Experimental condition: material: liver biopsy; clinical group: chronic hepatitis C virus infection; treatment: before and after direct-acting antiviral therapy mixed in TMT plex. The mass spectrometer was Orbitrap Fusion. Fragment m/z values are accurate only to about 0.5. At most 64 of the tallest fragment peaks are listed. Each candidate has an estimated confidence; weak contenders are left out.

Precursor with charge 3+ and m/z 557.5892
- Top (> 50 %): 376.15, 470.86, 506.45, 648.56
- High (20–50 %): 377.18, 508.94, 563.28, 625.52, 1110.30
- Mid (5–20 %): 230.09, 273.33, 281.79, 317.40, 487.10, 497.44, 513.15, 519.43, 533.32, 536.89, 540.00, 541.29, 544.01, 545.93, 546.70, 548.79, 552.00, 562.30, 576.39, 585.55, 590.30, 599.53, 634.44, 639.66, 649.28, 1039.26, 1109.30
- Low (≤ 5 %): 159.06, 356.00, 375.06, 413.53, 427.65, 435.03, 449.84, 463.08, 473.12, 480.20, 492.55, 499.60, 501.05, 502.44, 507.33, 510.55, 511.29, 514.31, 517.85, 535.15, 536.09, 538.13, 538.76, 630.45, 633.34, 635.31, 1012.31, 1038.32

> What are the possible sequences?
1. (+229.16)-SYT(+79.97)M(+15.99)DDAWK(+229.16), 0.95
2. (+229.16)-S(+79.97)YTM(+15.99)DDAWK(+229.16), 0.05
The peaks do not settle the modification site.

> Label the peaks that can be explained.
y1	376.15
b6-H3PO4^2	470.86
b8^2	648.56
y1 13C	377.18
b3-H3PO4	563.28
b7	1109.30
b8-H2O^2 or b8-NH3^2	639.66
y2^2	281.79
y2	562.30
y3^2 or b1	317.40
b8-H3PO4^2	599.53
b6	1038.32
b2	480.20
Imm-W	159.06

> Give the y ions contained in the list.
y1 and y2.

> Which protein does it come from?
LIM domain only protein 7 (LMO7, Q8WWI1), residues 930 to 938.

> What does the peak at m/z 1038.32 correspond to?
m/z 1038.32 = b6; the first 6 residues (SYTMDD), charge 1+.